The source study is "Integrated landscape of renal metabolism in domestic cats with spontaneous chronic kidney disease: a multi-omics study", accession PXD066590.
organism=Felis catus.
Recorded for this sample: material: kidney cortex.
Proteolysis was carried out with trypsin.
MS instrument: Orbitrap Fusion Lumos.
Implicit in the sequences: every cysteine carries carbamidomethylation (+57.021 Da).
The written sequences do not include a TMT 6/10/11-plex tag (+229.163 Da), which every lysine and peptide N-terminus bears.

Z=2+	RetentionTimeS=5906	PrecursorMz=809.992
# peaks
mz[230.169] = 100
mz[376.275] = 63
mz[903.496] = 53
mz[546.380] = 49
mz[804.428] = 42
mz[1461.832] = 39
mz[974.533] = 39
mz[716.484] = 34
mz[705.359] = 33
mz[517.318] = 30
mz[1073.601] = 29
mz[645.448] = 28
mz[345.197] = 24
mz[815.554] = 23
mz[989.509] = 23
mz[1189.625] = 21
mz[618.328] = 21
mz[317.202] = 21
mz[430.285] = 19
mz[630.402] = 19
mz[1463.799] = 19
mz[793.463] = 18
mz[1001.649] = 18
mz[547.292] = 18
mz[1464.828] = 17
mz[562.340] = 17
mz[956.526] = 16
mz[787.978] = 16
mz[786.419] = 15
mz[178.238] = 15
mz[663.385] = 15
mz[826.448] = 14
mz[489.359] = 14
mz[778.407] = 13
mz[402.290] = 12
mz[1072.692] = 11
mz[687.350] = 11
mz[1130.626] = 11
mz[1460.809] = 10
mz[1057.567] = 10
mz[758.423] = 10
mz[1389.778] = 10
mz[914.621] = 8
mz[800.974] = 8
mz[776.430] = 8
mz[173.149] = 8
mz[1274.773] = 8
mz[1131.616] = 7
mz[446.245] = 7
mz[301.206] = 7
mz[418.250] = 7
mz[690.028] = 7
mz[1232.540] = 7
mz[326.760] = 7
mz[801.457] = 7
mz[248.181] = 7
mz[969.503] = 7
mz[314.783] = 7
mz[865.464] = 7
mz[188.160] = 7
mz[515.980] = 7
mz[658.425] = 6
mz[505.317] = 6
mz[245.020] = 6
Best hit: DTTASVVAVGLK (confidence 0.99)
Mods: only the fixed ones
Formula: C66[13C]8H129N15[15N]2O22
Monoisotopic mass: 1617.9707 Da
Cleavages seen: 11 of 11
Protein match: enoyl-CoA hydratase (HADHA, A0ABI7XMS2)
Protein positions: 520-531
Stretches of unproven order: none
Peak identities:
* 230.169 = cleaved tag
* 376.275 = y1
* 903.496 = b7
* 546.380 = y3
* 804.428 = b6
* 974.533 = b8
* 716.484 = y5
* 705.359 = b5
* 1073.601 = b9
* 645.448 = y4
* 345.197 = b1
* 815.554 = y6
* 618.328 = b4
* 317.202 = a1
* 1001.649 = y8
* 547.292 = b3
* 956.526 = b8-H2O
* 786.419 = b6-H2O
* 489.359 = y2
* 1072.692 = y9
* 687.350 = b5-H2O
* 1130.626 = b10
* 914.621 = y7
* 776.430 = a6
* 446.245 = b2
* 418.250 = a2